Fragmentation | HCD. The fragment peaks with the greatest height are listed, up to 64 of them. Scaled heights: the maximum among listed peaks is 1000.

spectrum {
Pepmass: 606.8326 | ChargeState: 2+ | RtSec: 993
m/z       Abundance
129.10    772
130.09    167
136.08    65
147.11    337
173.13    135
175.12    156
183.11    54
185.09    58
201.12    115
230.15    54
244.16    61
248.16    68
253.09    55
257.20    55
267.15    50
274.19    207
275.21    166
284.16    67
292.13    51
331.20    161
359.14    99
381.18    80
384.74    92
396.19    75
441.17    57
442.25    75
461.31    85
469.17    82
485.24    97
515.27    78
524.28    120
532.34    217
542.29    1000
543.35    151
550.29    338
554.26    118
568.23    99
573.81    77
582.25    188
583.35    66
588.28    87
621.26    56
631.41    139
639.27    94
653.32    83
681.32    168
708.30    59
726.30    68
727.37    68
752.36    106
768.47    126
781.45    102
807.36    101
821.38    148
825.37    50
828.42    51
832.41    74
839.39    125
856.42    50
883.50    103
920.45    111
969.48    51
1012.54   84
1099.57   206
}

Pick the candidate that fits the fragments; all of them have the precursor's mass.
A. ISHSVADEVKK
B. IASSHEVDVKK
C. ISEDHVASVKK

C, sequence ISEDHVASVKK.

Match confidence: 0.99
Matched peaks: 129.10 = y1-18, 550.29 = y10^2, 147.11 = y1, 532.34 = y5, 1099.57 = y10, 582.25 = b5, 681.32 = b6, 130.09 = y1-17, 275.21 = y2, 821.38 = b8-18, 631.41 = y6, 173.13 = a2, 768.47 = y7, 839.39 = b8, 554.26 = a5, 201.12 = b2, 920.45 = b9-18, 752.36 = b7, 883.50 = y8, 384.74 = y7^2, 461.31 = y4, 1012.54 = y9, 653.32 = a6, 469.17 = int SEDH, 442.25 = y8^2, 257.20 = y2-18, 183.11 = b2-18